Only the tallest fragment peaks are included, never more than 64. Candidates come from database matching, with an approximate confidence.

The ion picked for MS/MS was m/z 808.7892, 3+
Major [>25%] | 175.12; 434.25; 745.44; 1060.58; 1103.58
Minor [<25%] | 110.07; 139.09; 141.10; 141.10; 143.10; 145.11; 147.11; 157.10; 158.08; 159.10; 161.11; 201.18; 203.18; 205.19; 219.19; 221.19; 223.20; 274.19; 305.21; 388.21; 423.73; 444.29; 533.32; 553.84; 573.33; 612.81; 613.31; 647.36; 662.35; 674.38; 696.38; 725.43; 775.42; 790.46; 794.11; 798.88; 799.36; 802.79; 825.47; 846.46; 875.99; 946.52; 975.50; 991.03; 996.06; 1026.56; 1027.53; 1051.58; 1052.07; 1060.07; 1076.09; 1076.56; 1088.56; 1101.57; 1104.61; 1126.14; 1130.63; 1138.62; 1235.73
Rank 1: (+304.21)-EVNQAETLEK(+304.21)TEAVVR
Match probability: 99%
PTMs: an iTRAQ 8-plex tag on the N-terminus and an iTRAQ 8-plex tag on K10; Monoisotopic mass: 2423.3481 Da; Error: -1.0 ppm; Intensity explained: 34%; Backbone bonds with an ion: 15 of 15; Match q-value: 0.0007; Source protein: ATP-grasp domain-containing protein (PHATRDRAFT_37283, B7G2N1); Protein positions: 636-651; Organism: Phaeodactylum tricornutum; Neutral mass: 2423.346 Da; Residues whose order the peaks leave open: none
Peaks accounted for: 175.12 = y1 | 274.19 = y2 | 434.25 = b1 | 444.29 = y4 | 533.32 = b2 | 553.84 = y7^2 | 573.33 = y5 | 647.36 = b3 | 674.38 = y6 | 725.43 = y10^2 | 775.42 = b4 | 802.79 = prec-H2O^3 | 825.47 = y12^2 | 846.46 = b5 | 875.99 = b10^2 | 946.52 = y14^2 | 975.50 = b6 | 991.03 = b12^2 | 996.06 = y15^2 | 1026.56 = b13^2 | 1076.09 = b14^2 | 1076.56 = b7 | 1235.73 = y8

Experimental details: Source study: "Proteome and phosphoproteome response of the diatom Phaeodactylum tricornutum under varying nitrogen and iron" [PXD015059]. Taxonomy: Phaeodactylum tricornutum. Conditions of this sample: material: cells. Peptides were generated by digestion with trypsin. Spectra from LTQ Orbitrap Velos.